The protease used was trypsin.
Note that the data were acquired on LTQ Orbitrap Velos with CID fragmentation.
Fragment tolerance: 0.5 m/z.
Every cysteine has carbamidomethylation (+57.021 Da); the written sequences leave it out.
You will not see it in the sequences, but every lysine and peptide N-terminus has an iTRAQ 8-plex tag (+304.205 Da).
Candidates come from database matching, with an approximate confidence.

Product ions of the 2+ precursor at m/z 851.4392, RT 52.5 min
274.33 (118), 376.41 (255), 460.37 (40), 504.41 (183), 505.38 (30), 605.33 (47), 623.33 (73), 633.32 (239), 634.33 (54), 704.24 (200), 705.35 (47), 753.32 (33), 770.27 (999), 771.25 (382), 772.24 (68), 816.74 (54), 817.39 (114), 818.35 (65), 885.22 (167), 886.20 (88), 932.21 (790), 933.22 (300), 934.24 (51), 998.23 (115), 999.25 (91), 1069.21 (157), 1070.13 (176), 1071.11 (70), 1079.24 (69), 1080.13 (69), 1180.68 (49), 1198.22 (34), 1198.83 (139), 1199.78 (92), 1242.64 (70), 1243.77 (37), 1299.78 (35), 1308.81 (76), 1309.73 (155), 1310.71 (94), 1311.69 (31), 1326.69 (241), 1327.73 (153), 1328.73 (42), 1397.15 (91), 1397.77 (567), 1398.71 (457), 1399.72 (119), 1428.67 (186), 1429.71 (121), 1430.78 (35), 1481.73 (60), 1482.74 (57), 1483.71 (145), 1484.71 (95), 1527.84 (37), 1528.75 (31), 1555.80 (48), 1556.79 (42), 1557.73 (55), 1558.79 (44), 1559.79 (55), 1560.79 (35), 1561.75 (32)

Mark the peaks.
274.33 [y(2)], 460.37 [y(4)], 623.33 [y(5)], 770.27 [y(6)], 885.22 [y(7)], 998.23 [y(8)], 1069.21 [y(9)], 1326.69 [y(11)], 376.41 [b(1)], 504.41 [b(2)], 633.32 [b(3)], 704.24 [b(4)], 817.39 [b(5)], 932.21 [b(6)], 1242.64 [b(8)], 1299.78 [b(9)], 1428.67 [b(10)], 1527.84 [b(11)], 753.32 [y(6)-NH3], 1180.68 [y(10)-H2O], 505.38 [b(2) iso1], 634.33 [b(3) iso1], 705.35 [b(4) iso1], 771.25 [y(6) iso1], 818.35 [b(5) iso1], 886.20 [y(7) iso1], 933.22 [b(6) iso1], 999.25 [y(8) iso1], 1243.77 [b(8) iso1], 1327.73 [y(11) iso1], 1429.71 [b(10) iso1], 1528.75 [b(11) iso1]

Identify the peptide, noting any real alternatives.
AQEALDFYGEVR
Confidence: confident

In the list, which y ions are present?
y2, y4, y5, y6, y7, y8, y9 and y11.

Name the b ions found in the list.
b1, b2, b3, b4, b5, b6, b8, b9, b10 and b11.

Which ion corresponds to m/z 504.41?
The peak at m/z 504.41 is b(2): the first 2 residues (AQ), charge 1+.

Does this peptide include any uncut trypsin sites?
Count: 0.